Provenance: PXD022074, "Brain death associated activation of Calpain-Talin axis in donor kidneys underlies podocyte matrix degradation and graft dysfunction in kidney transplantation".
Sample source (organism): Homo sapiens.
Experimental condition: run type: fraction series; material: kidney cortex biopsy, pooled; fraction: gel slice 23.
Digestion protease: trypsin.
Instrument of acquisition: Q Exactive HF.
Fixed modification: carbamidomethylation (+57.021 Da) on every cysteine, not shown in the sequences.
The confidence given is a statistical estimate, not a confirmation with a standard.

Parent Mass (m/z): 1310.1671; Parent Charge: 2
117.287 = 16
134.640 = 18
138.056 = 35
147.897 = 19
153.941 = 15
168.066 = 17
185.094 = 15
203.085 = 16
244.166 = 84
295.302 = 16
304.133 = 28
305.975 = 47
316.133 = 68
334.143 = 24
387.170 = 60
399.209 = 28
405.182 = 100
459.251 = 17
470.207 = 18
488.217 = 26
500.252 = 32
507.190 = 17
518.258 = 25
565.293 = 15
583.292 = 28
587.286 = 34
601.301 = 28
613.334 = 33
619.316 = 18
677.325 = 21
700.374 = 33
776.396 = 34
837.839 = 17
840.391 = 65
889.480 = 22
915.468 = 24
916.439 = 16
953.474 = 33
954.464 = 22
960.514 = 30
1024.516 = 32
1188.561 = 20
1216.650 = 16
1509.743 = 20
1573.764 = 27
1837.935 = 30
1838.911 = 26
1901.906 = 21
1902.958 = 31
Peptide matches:
- TTMALTVGGTIYCLIALYM[Oxidation]ASQPK - high
Elemental formula: C116H191N27O35S3 | Mass error: +1.5 ppm | Intensity explained: 60% | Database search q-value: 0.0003 | Source protein: Cytochrome c oxidase subunit 7A2-like, mitochondrial (COX7A2L, O14548) | Neutral mass: 2618.320 Da
Ion assignments: 244.166 y2 | 459.251 y4 | 677.325 y6 | 840.391 y7 | 953.474 y8 | 1024.516 y9 | 1573.764 y13 | 334.143 b3 | 405.182 b4 | 518.258 b5 | 619.316 b6 | 613.334 y6-64 | 776.396 y7-64 | 889.480 y8-64 | 960.514 y9-64 | 185.094 b2-18 | 316.133 b3-18 | 387.170 b4-18 | 500.252 b5-18 | 601.301 b6-18 | 700.374 b7-18 | 915.468 b10-18 | 203.085 int(MA) | 304.133 int(TMA)